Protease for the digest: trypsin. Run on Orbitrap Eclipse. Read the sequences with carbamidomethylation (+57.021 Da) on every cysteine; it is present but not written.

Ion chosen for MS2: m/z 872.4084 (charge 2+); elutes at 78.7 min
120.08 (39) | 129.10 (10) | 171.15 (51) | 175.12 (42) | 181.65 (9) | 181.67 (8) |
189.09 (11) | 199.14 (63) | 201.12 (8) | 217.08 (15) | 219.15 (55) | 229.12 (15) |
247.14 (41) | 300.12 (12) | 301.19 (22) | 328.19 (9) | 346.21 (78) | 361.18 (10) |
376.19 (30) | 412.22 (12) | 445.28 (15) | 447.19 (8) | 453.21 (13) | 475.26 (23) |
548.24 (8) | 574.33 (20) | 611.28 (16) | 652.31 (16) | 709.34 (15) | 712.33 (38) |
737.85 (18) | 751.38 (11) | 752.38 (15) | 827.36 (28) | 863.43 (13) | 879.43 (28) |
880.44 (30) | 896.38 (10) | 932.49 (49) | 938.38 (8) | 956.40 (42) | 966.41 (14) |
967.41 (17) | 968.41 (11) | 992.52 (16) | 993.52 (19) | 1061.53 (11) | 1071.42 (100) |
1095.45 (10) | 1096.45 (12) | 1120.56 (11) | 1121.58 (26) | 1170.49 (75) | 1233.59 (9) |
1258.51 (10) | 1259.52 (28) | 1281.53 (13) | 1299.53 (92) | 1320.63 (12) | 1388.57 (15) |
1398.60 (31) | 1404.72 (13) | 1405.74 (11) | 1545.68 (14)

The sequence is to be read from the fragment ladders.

Neutral mass 1742.802 Da (precursor m/z 872.4084, 2+).

y series, read from the C-terminus, beginning at water plus a proton (19.018):
y1 175.12: +156.10 = R
y3 453.21: +278.09 = possibly D + Y, or F + M, or M + M(+15.99) (order not shown)
y5 611.28: +158.07 = possibly A + S, or G + T (order not shown)
y6 712.33: +101.05 = T
y7 827.36: +115.03 = D
y8 956.40: +129.04 = E
y9 1071.42: +115.02 = D
y10 1170.49: +99.07 = V
y11 1299.53: +129.04 = E
y12 1398.60: +99.07 = V
y13 1545.68: +147.08 = F
MH+ minus the last y ion: 198.13 = possibly V + V

Here is the b series, read from the N-terminus and starting from a proton (1.007):
b2 199.14: +198.13 = possibly V + V
b3 346.21: +147.07 = F
b4 445.28: +99.07 = V
b5 574.33: +129.05 = E

What the steps support is [198.13]FVEVDEDT[158.07][278.09]R; they leave the rest open.

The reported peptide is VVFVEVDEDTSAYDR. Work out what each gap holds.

- VV: calculated 198.137, observed 198.13
- SA: calculated 158.069, observed 158.07
- YD: calculated 278.090, observed 278.09
Its calculated mass is 1742.800 Da, and the precursor gives 1742.802.

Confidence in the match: 0.99
Ions assigned: 1071.42 = y9; 1299.53 = y11; 346.21 = b3; 1170.49 = y10; 199.14 = b2; 219.15 = internal-VF-CO; 171.15 = a2; 956.40 = y8; 175.12 = y1; 247.14 = internal-VF; 120.08 = immonium F; 712.33 = y6; 1398.60 = y12; 376.19 = internal-FVE; 827.36 = y7; 475.26 = internal-VFVE; 574.33 = b5; 611.28 = y5; 445.28 = b4; 229.12 = internal-VE; 1545.68 = y13; 453.21 = y3; 1281.53 = y11-H2O; 189.09 = internal-TS; 328.19 = internal-VEV; 938.38 = y8-H2O; 201.12 = internal-VE-CO
Apparently also in the isolation window: SETFTTADDNQPSVQIQVYQGER (3+), giving 217.08 = b2; 361.18 = y3; 652.31 = y5; 751.38 = y6; 879.43 = y7; 992.52 = y8